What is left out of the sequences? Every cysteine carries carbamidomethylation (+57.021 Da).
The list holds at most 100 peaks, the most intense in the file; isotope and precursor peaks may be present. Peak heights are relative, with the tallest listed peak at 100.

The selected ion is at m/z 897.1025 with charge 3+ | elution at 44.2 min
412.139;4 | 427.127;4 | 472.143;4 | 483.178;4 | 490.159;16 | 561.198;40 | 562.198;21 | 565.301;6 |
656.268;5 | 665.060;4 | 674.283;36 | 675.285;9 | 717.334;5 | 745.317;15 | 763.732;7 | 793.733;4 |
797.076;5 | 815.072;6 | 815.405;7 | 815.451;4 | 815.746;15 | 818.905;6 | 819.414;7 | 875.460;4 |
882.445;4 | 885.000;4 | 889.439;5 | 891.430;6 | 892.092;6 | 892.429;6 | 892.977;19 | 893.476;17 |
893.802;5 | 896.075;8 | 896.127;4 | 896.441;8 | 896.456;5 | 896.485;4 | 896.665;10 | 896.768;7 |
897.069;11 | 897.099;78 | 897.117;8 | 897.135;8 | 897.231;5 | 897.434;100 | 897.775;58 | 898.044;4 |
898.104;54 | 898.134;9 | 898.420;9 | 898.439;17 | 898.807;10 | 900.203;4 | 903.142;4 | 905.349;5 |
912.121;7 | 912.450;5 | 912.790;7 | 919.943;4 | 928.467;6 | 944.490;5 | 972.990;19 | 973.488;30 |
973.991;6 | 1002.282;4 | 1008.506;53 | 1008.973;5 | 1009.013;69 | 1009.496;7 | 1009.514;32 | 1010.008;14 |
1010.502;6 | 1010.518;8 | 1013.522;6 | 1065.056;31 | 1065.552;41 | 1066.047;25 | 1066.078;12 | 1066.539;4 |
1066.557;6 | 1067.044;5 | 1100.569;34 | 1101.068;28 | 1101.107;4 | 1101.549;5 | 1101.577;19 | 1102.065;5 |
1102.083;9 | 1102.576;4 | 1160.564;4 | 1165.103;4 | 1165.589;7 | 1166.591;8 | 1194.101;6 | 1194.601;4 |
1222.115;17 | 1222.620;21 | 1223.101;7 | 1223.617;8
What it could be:
1) DMGGEAIACPASITNKEEVDNLVQK 0.90
Modified residues: only the fixed ones
Formula: C111H185N31O42S2
Calculated monoisotopic mass: 2688.2735 Da
Precursor error: +4.5 ppm
Share of listed intensity explained: 56%
Bonds covered: 9 of 24
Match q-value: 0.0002
From protein: L-rhamnose 1-dehydrogenase (NADP(+)) (NEF87_001312, A0ABY6HQ62)
Protein's organism: Candidatus Lokiarchaeum
Precursor neutral mass: 2688.286 Da
Stretches of unproven order: D1-M2, P10-E17, V19-K25
Peak labels: 897.099 [prec^3], 1009.013 [y18^2 iso1], 1008.506 [y18^2], 1065.552 [y19^2 iso1], 561.198 [b6], 674.283 [b7], 1100.569 [y20^2], 1009.514 [y18^2 iso2], 1065.056 [y19^2], 973.488 [y17^2 iso1], 1101.068 [y20^2 iso1], 1066.047 [y19^2 iso2], 562.198 [b6 iso1], 1222.620 [y23^2 iso1], 972.990 [y17^2], 1101.577 [y20^2 iso2], 892.977 [y16^2], 893.476 [y16^2 iso1], 1222.115 [y23^2], 490.159 [b5], 815.746 [y23^3 iso2], 745.317 [b8], 1010.008 [y18^2 iso3], 1102.083 [y20^2 iso3], 675.285 [b7 iso1], 815.405 [y23^3 iso1], 1066.557 [y19^2 iso3], 891.430 [prec-NH3^3], 815.072 [y23^3], 973.991 [y17^2 iso2], 905.349 [b9], 656.268 [b7-H2O], 944.490 [y8], 1165.103 [y21^2], 815.451 [y7], 472.143 [b5-H2O]

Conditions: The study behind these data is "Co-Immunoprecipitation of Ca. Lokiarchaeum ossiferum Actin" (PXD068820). The sample was obtained from Candidatus Lokiarchaeum ossiferum. Recorded for this sample: material: formaldehyde-crosslinked cell lysate; treatment: IgG beads (control); extract: immunoprecipitation, on-bead digest. Protease: trypsin. For these measurements the instrument was timsTOF HT.